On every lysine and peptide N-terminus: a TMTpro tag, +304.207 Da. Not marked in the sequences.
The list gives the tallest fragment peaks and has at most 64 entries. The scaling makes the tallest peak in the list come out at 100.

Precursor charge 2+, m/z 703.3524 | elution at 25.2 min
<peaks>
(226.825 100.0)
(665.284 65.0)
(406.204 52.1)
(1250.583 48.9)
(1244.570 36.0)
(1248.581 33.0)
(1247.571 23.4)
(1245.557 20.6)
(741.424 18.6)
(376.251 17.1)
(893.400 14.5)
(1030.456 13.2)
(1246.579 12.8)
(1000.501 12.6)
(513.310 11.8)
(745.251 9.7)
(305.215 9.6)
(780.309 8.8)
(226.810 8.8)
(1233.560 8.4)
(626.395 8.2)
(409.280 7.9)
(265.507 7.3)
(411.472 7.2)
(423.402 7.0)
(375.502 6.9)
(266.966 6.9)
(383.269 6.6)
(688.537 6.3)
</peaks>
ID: AHIDSGDSSGR
Probability correct: 0.99
Alternative assignments: -
Modifications: only the fixed ones
Molecular formula: C50[13C]7H93N17[15N]2O22
Monoisotopic mass: 1404.6918 Da
Error: -1.1 ppm
Matched intensity: 39%
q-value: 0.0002
Neutral mass: 1404.690 Da
Annotation: 406.204 y4, 665.284 y7, 780.309 y8, 893.400 y9, 1030.456 y10, 376.251 b1, 513.310 b2, 626.395 b3, 741.424 b4, 1000.501 b7, 305.215 intact tag

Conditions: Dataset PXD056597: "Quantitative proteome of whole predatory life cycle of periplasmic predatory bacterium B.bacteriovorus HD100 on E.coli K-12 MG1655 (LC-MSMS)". Organism: Bdellovibrio bacteriovorus HD100. The sample: strain: HD100 and K-12 MG1655; material: cell pellet; genotype: wild type; medium: Ca/HEPES buffer. Cleavage enzyme: trypsin. Spectra from Orbitrap Fusion Lumos.